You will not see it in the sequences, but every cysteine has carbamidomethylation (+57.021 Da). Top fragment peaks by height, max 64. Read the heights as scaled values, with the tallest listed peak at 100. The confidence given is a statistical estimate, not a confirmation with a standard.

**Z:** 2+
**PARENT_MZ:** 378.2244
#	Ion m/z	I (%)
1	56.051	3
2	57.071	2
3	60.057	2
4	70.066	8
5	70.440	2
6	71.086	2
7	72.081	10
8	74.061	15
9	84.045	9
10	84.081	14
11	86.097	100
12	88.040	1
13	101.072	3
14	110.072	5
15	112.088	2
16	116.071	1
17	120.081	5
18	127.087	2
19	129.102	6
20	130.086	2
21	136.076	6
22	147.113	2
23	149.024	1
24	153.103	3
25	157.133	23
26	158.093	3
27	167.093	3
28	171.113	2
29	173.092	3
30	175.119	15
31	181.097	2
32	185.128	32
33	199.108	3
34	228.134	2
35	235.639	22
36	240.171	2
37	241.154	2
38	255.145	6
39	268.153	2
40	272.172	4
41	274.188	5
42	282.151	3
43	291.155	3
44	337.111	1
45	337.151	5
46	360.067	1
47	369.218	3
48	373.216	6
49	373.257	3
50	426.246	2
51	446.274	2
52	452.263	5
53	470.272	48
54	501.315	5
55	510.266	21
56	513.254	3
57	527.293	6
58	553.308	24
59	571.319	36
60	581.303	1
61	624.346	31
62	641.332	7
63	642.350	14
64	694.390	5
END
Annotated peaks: 175.119 (y1 +R), 272.172 (y2 +P), 373.216 (y3 +T), 470.272 (y4 +P), 235.639 (y4++), 571.319 (y5 +T), 642.350 (y6 +A), 185.128 (b2 +LA), 158.093 (y1-NH3), 255.145 (y2-NH3), 452.263 (y4-H2O), 553.308 (y5-H2O), 624.346 (y6-H2O), 157.133 (a2), 369.218 (precursor-H2O++), 171.113 (internal-TP-CO), 173.092 (internal-AT), 181.097 (internal-TP-H2O), 199.108 (internal-TP), 70.066 (P immonium), 74.061 (T immonium), 86.097 (L/I immonium), 112.088 (R-NH3 immonium)
Assignment: LATPTPR (near certain)
Modifications: none
Formula: C33H58N10O10
Calculated monoisotopic mass: 754.4337 Da
Mass error: +0.7 ppm
Share of listed intensity explained: 71%
Bonds covered: 6 of 6
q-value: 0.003
Neutral mass: 754.434 Da

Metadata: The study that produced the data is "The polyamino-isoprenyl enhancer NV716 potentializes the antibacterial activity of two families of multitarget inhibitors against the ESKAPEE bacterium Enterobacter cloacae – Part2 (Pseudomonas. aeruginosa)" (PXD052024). Sampled organism(s): Pseudomonas aeruginosa BWHPSA046. The digesting enzyme was trypsin. Acquisition instrument: Q Exactive Plus. Fragment peaks have been charge-reduced to 1+ wherever their charge could be determined.